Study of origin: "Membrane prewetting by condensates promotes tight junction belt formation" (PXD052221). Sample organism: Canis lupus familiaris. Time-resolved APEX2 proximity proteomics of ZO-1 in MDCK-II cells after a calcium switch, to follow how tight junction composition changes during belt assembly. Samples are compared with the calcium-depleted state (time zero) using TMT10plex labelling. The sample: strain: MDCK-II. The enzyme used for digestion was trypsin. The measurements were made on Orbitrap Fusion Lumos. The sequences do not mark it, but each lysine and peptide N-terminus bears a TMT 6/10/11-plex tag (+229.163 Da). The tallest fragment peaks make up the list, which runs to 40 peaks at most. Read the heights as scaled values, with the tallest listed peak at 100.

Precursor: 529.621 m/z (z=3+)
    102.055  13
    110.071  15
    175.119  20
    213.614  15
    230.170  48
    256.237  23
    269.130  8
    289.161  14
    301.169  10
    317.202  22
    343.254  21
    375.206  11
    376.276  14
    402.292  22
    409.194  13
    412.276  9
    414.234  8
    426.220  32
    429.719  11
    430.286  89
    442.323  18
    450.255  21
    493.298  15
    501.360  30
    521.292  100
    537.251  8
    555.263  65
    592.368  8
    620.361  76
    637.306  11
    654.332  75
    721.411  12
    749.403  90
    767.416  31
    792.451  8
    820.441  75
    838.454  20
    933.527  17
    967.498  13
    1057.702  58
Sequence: GYAVEALVEHNR
Probability correct: 0.99
Alternatives: -
Elemental formula: C67[13C]4H112N19[15N]O21
Monoisotopic mass: 1585.8415 Da
Explained intensity: 71%
Backbone bonds with an ion: 10 of 11
Observed mass: 1585.841 Da
Stretches of unproven order: G1-Y2
Annotated peaks:
immonium E: 102.06
immonium H: 110.07
y1: 175.12
y3 2+: 213.61
whole tag: 230.17
y4-H2O 2+: 269.13
y2: 289.16
y6-H2O 2+: 375.21
y3-NH3: 409.19
y3: 426.22
b2: 450.26
a3: 493.30
b3: 521.29
y4-H2O: 537.25
y4: 555.26
a4: 592.37
b4: 620.36
y5-NH3: 637.31
y5: 654.33
a5: 721.41
b5: 749.40
y6: 767.42
a6: 792.45
b6: 820.44
y7: 838.45
b7: 933.53
y8: 967.50